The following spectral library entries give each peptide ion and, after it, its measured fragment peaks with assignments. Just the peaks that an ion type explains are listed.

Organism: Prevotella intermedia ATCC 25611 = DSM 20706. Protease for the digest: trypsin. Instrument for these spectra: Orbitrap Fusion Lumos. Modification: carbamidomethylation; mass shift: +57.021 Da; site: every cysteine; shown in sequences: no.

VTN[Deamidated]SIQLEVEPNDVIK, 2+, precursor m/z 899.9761
<peaks>
147.113, 6.7 y1
173.128, 11.4 a2
183.113, 5.0 b2-H2O
201.124, 13.1 b2
242.150, 14.4 int IQ
260.197, 9.1 y2
286.104, 9.6 int TN[Deamidated]S-H2O
298.140, 11.9 b3-H2O
304.114, 7.4 int TN[Deamidated]S
316.151, 6.6 b3
327.130, 18.2 int PND
353.183, 5.1 int QLE-H2O
359.266, 7.7 y3
371.193, 11.2 int QLE
385.172, 8.8 b4-H2O
403.183, 5.3 b4
417.198, 5.7 int TN[Deamidated]SI
426.199, 22.3 int PNDV
444.210, 8.5 int N[Deamidated]SIQ
470.262, 10.8 int QLEV
471.247, 4.4 int LEVE
474.293, 5.3 y4
488.272, 7.0 a5
498.257, 10.0 b5-H2O
516.268, 5.8 b5
539.283, 12.1 int PNDVI
626.315, 5.7 b6-H2O
633.342, 5.9 y11-H2O^2+
644.326, 7.4 b6
685.389, 100.0 y6
757.410, 4.6 b7
796.421, 16.2 y7-H2O
814.432, 37.0 y7
850.440, 4.9 y15^2+
868.442, 4.4 b8-H2O
886.453, 6.0 b8
913.500, 42.3 y8
1024.529, 12.7 y9-H2O
1042.542, 64.0 y9
1155.626, 65.4 y10
1265.674, 8.2 y11-H2O
1266.660, 26.9 y11-NH3
1283.684, 30.4 y11
1396.767, 14.8 y12
1598.825, 6.9 y14
</peaks>
Estimated confidence: 0.99